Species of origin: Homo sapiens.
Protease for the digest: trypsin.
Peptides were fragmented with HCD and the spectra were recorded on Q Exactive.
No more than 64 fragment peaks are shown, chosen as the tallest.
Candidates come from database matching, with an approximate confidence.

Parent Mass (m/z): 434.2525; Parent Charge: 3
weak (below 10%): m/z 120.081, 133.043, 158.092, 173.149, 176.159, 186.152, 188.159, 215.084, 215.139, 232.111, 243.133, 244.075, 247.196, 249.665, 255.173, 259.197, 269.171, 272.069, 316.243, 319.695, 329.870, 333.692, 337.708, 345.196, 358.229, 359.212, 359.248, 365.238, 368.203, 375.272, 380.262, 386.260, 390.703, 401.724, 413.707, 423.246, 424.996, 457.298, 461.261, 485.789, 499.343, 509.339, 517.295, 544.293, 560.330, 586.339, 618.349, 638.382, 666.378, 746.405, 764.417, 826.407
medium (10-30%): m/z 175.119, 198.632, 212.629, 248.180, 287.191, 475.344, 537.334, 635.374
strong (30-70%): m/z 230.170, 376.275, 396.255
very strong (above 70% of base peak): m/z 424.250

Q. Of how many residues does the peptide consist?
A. 7 residues long.

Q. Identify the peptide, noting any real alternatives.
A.
1. (tmt)-GHLEC(cam)VK(tmt) | 99%

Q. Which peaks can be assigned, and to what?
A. 133.043 Imm-C(cam); 212.629 b2 2+; 215.139 int. LE-CO; 230.170 intact tag; 243.133 int. LE; 259.197 a1; 269.171 b3 2+; 287.191 b1; 333.692 b4 2+; 359.248 y1-NH3; 376.275 y1; 396.255 a2; 413.707 b5 2+; 424.250 b2; 475.344 y2; 509.339 a3; 537.334 b3; 618.349 y3-NH3; 635.374 y3; 638.382 a4; 666.378 b4; 746.405 y4-H2O; 764.417 y4; 826.407 b5

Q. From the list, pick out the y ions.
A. y1, y2, y3 and y4.